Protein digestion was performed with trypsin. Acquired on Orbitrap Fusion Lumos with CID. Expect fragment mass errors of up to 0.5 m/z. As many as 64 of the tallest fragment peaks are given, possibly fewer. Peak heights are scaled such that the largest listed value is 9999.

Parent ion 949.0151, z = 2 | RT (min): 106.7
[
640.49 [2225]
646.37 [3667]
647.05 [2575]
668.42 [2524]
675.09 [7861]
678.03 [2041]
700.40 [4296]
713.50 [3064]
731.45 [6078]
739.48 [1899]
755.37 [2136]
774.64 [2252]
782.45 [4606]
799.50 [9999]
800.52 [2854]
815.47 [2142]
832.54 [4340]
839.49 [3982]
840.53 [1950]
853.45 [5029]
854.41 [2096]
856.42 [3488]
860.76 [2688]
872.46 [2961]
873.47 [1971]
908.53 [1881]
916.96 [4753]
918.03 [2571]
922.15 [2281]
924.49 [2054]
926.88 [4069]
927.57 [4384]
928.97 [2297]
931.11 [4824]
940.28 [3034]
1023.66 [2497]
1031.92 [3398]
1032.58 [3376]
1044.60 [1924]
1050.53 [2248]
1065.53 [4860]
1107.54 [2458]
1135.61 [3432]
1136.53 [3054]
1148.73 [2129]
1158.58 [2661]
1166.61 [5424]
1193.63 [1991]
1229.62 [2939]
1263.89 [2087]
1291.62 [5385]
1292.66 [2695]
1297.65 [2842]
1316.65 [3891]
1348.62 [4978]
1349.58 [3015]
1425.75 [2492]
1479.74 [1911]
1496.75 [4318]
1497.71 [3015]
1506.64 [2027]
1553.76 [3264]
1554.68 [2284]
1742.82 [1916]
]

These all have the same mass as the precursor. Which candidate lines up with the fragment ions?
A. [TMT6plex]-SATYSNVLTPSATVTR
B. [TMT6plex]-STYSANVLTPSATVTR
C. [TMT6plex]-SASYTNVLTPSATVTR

Chosen: B ([TMT6plex]-STYSANVLTPSATVTR). b and y ions matched to peaks: 10 for A, 13 for B and 10 for C.

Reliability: firm
Explained peaks: b4 668.42, y7 731.45, b5 739.48, y8-NH3 815.47, y8 832.54, b6 853.45, b6 13C 854.41, a7 924.49, precursor-H2O²⁺ 940.28, y10 1044.60, b8 1065.53, y11 1158.58, b9 1166.61, y12 1229.62, y13 1316.65, y14 1479.74